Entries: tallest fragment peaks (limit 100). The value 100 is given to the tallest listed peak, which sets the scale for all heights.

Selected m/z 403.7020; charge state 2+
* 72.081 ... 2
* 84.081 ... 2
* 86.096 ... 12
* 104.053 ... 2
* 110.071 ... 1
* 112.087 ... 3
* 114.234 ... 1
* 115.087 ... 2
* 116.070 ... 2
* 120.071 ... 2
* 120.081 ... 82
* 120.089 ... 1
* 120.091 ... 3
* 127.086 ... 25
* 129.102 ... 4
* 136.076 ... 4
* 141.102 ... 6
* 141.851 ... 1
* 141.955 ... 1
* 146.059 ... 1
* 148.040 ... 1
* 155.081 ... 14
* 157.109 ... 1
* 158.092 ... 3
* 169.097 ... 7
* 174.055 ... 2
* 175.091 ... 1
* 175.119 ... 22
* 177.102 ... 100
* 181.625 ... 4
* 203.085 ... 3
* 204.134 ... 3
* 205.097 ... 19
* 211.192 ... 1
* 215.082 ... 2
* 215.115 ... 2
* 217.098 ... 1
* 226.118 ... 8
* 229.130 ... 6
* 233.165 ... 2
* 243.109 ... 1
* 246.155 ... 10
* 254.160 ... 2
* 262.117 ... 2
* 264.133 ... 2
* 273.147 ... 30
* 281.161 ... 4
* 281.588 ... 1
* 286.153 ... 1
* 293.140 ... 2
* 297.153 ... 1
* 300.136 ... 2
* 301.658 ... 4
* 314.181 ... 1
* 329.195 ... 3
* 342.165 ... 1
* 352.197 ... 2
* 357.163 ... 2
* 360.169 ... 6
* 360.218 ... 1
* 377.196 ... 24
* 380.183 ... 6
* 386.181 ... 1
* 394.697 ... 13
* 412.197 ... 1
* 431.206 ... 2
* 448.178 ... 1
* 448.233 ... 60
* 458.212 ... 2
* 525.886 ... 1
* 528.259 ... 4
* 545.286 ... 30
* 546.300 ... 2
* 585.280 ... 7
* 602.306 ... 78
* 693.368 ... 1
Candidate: GFGPAMAR, 99%
Elemental formula: C35H55N11O9S | Monoisotopic mass: 805.3905 Da | Share of listed intensity explained: 86% | Measured neutral mass: 805.389 Da | Residues whose order the peaks leave open: G1-F2
Fragment annotation:
mz,ion
104.05,immonium M
112.09,immonium R-NH3
120.08,immonium F
127.09,int. GP-CO
141.10,int. PA-CO
155.08,int. GP
157.11,y1-H2O
158.09,y1-NH3
169.10,int. PA
175.09,int. AM-CO
175.12,y1
177.10,a2
203.09,int. AM
205.10,b2
226.12,int. GPA
229.13,y2-NH3
246.16,y2
262.12,b3
273.15,y5²⁺
293.14,y6-NH3²⁺
300.14,int. PAM
301.66,y6²⁺
360.17,y3-NH3
377.20,y3
394.70,p-H2O²⁺
412.20,b5-H2O
431.21,y4-NH3
448.23,y4
528.26,y5-NH3
545.29,y5
585.28,y6-NH3
602.31,y6

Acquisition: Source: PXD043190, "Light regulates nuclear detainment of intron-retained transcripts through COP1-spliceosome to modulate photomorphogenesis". Sample species: Arabidopsis thaliana. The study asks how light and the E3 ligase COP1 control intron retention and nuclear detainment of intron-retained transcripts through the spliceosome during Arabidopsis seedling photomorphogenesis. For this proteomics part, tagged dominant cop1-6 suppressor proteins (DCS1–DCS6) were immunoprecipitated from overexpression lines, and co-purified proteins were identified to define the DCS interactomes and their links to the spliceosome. Sample details: genotype: DCS3 overexpression (HA tag); treatment: immunoprecipitation bait DCS3 (HA tag). Enzyme used for proteolysis: trypsin. Fragment spectra were generated by HCD and measured on Orbitrap Fusion.